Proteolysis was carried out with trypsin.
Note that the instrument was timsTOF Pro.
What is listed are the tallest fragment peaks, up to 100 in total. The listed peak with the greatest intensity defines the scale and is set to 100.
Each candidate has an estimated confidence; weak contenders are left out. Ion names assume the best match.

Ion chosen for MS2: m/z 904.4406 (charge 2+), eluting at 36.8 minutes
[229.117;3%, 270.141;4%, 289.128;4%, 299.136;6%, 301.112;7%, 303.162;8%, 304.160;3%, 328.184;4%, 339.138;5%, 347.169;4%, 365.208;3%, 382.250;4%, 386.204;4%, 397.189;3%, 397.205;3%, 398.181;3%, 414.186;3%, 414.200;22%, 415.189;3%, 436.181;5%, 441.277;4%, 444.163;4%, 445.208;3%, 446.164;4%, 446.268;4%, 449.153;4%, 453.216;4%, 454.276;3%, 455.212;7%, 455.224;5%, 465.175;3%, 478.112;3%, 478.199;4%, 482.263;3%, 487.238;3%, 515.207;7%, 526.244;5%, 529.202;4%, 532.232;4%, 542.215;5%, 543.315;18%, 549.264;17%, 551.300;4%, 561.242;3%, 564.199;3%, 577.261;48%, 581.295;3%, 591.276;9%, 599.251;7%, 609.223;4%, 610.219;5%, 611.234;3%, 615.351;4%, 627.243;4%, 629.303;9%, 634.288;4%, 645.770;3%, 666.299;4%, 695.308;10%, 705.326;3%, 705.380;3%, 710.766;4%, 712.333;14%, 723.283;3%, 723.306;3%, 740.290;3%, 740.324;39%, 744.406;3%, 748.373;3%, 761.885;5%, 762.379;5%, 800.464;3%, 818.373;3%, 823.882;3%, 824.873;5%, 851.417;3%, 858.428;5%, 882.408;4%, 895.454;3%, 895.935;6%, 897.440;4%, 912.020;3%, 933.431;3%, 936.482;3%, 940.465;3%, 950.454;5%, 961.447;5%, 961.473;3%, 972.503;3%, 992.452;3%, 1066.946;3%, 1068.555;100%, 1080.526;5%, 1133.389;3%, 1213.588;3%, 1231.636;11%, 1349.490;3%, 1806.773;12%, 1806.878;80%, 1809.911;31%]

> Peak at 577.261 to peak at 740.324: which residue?
The two peaks differ by 163.063; this matches tyrosine (Y), residue mass 163.063.

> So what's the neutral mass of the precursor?
1806.867 Da, which is the difference m/z − 1.00728 multiplied by 2.

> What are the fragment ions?
229.117 is b2; 386.204 is a4; 414.200 is b4; 446.268 is y4; 455.212 is int PIED; 543.315 is y5; 549.264 is a5; 577.261 is b5; 712.333 is a6; 723.306 is b6-NH3; 740.324 is b6; 761.885 is y13^2; 858.428 is y8; 895.454 is prec-H2O^2; 895.935 is prec-NH3^2; 933.431 is b8-NH3; 950.454 is b8; 1068.555 is y10; 1213.588 is y11-H2O; 1231.636 is y11

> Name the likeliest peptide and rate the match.
1) IDGQYYPIEDAPALDK - confident, 99%

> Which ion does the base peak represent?
The identity of the m/z 1068.555 peak is y10: the last 10 residues (PIEDAPALDK), charge 1+.

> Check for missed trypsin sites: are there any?
Missed cleavages: none.

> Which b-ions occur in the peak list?
b2, b4, b5, b6 and b8.

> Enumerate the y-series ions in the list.
y4, y5, y8, y10, y11 and y13.